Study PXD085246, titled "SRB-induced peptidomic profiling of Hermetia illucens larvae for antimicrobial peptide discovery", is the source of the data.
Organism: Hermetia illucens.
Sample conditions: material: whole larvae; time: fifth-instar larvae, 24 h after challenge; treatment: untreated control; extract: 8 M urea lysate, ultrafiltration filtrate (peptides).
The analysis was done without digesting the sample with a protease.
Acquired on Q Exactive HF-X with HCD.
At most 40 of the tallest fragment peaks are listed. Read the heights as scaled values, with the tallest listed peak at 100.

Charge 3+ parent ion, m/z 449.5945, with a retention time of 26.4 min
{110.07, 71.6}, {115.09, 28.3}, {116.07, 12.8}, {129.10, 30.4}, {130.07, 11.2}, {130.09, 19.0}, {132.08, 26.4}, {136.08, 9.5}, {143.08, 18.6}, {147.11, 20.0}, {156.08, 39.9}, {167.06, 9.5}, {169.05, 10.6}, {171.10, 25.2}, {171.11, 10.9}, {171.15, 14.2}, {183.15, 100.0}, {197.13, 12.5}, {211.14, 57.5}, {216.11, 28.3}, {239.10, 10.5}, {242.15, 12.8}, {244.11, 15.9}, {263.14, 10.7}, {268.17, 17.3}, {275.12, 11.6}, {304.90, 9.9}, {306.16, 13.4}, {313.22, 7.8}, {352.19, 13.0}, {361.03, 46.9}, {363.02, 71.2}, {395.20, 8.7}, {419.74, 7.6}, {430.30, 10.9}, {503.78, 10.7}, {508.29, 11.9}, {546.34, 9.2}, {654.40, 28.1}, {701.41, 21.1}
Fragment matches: 156.08 y_1 +H, 701.41 y_6, 419.74 y_7++ +H, 503.78 y_9++ +PA, 143.08 b_2 +AA, 242.15 b_3 +V, 275.12 y_2-H2O, 115.09 a_2, 268.17 int(VPA), 306.16 int(PAH), 546.34 int(PVLVH), 110.07 imm H
Assignment: AAVVPAHPVLVHH (0.99)
Modifications: none
Formula: C63H99N19O14
Mass error: -0.2 ppm
Share of listed intensity explained: 29%
Bonds covered: 6 of 12